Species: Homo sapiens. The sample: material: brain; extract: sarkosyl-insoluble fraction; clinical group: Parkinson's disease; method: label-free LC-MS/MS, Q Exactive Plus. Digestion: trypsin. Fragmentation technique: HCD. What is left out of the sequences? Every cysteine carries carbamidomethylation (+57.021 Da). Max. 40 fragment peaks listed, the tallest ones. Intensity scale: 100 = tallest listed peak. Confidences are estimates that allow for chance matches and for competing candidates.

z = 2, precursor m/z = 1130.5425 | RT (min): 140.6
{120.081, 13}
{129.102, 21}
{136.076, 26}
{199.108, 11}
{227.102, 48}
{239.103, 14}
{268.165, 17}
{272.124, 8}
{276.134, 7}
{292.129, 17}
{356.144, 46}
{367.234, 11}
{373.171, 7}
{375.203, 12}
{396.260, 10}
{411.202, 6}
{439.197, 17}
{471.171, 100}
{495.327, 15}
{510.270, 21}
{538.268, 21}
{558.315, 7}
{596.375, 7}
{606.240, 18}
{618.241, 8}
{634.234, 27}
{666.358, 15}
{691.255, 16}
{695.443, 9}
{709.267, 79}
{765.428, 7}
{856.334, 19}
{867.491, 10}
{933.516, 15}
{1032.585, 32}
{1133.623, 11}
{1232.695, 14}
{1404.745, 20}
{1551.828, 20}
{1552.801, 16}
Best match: YGAFVKPAVVTVGDFPEEDYG (99%)
Chemical formula: C106H150N22O33
Monoisotopic mass: 2259.0736 Da
Error: -1.4 ppm
Backbone bonds with an ion: 11 of 20
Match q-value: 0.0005
Protein: Tubulin-folding cofactor B (TBCB, Q99426)
Protein's organism: Homo sapiens
Measured neutral mass: 2259.070 Da
Termini: one end was not made by the enzyme
What each peak is:
m/z 239.103: y2
m/z 709.267: y6
m/z 856.334: y7
m/z 292.129: b3
m/z 439.197: b4
m/z 538.268: b5
m/z 666.358: b6
m/z 933.516: b9
m/z 1032.585: b10
m/z 1133.623: b11
m/z 1232.695: b12
m/z 1404.745: b14
m/z 1551.828: b15
m/z 691.255: y6-H2O
m/z 558.315: b11-H2O++
m/z 411.202: a4
m/z 510.270: a5
m/z 199.108: internal PE-CO
m/z 227.102: internal PE
m/z 268.165: internal PAV
m/z 272.124: internal VGD
m/z 276.134: internal GAF
m/z 356.144: internal PEE
m/z 367.234: internal PAVV
m/z 373.171: internal TVGD
m/z 375.203: internal GAFV
m/z 396.260: internal VKPA
m/z 471.171: internal PEED
m/z 634.234: internal PEEDY
m/z 120.081: F immonium
m/z 136.076: Y immonium